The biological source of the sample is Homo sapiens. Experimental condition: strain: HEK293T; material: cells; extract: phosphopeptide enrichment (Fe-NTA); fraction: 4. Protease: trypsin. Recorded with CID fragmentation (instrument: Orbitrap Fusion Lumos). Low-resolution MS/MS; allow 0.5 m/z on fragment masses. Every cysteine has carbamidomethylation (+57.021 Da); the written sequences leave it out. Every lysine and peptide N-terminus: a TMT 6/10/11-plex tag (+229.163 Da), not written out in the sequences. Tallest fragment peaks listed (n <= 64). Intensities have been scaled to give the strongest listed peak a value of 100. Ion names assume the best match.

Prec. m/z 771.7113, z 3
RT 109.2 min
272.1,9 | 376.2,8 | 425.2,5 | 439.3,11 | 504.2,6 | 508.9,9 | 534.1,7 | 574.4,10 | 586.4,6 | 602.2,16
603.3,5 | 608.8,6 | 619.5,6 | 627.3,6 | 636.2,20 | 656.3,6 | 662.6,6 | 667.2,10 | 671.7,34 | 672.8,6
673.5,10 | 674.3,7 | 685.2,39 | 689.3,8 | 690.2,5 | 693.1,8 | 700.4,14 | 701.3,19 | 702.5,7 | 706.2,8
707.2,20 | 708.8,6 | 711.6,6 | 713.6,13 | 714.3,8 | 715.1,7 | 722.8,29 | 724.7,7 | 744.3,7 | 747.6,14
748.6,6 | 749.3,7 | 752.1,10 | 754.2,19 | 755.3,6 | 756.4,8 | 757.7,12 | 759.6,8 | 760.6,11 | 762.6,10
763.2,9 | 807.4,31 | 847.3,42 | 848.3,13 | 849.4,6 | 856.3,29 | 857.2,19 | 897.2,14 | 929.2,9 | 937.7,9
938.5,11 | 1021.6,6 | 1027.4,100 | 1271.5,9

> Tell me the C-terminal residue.
Residue: arginine (R).

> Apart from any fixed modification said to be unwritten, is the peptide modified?
Yes. Modification(s): phosphorylation on S15.

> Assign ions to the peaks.
y2 +PR = 272.1 | y3 +S(+79.97) = 439.3 | y4 +Y = 602.2 | y5 +V = 701.3 | y11++ = 685.2 | b4 = 700.4 | b11++ = 757.7 | b13++ +VV = 856.3 | b14++ +Y = 938.5 | y4-H3PO4 = 504.2 | y12-H2O++ = 724.7 | b9-H2O++ = 627.3 | b9++ or y11-H3PO4++ = 636.2 | y13++ or b12++ = 807.4 | b13-H2O++ or b5 = 847.3 | b14-H2O++ or y7 = 929.2 | b9 or y11-H3PO4 = 1271.5

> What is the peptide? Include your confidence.
DLIEFPPDDIEVVYS(+79.97)PR
How sure: 99%

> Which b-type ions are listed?
b4, b11, b13 and b14.

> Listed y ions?
y2, y3, y4, y5 and y11.